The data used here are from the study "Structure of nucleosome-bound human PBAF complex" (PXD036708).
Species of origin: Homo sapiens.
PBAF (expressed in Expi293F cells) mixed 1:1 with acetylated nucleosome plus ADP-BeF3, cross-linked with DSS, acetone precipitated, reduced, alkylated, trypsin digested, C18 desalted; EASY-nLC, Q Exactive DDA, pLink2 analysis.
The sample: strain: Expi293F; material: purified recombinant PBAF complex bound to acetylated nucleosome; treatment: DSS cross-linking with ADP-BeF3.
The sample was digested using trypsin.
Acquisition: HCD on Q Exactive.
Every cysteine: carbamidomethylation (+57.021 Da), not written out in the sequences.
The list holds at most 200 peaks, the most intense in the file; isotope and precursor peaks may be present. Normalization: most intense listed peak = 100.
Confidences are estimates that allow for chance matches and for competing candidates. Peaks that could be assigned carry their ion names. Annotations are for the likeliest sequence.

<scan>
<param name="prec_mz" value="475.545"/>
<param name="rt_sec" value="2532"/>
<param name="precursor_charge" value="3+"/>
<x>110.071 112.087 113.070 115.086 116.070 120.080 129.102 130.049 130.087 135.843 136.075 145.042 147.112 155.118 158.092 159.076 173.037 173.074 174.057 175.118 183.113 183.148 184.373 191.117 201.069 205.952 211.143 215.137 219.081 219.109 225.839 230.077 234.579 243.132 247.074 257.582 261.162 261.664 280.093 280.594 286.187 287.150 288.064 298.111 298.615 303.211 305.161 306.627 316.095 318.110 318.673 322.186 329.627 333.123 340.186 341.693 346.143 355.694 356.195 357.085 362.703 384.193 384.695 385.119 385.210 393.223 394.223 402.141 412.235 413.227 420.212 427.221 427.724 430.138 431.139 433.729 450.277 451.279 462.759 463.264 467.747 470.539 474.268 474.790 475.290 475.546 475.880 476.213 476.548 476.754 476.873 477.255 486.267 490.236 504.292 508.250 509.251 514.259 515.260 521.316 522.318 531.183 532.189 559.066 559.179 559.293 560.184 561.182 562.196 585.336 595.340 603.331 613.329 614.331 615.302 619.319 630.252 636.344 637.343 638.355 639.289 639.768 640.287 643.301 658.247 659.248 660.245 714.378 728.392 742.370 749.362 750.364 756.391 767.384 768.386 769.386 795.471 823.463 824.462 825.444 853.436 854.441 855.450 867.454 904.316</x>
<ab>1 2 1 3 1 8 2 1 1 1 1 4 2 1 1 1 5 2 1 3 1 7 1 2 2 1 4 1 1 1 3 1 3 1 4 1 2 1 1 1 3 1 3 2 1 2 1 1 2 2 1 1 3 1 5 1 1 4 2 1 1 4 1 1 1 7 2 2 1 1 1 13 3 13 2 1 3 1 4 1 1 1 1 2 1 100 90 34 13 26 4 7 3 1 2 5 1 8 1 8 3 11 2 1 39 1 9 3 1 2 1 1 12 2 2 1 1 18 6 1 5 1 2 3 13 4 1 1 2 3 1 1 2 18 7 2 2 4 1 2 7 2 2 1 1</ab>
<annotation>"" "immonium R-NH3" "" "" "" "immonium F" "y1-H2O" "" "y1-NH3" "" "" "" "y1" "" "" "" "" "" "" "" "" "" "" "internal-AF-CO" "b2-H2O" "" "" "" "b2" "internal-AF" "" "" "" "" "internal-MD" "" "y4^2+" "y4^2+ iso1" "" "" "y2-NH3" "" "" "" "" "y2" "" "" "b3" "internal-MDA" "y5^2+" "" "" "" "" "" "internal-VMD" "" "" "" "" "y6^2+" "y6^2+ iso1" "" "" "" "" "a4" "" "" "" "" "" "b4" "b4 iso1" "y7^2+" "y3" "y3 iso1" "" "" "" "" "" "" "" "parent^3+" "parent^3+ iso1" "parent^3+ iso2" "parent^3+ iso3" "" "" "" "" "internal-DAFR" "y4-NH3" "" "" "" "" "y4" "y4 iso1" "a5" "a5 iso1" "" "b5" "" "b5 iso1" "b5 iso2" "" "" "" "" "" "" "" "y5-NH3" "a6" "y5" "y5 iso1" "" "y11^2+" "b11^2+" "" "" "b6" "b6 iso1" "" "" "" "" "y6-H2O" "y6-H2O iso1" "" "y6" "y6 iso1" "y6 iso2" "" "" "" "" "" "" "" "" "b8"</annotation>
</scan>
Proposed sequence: M(ox)AD(-h2o)NEVMDAFRK
Confidence in the match: 80%
Could also be: another sequence or form, probability 20%
Precursor neutral mass: 1423.613 Da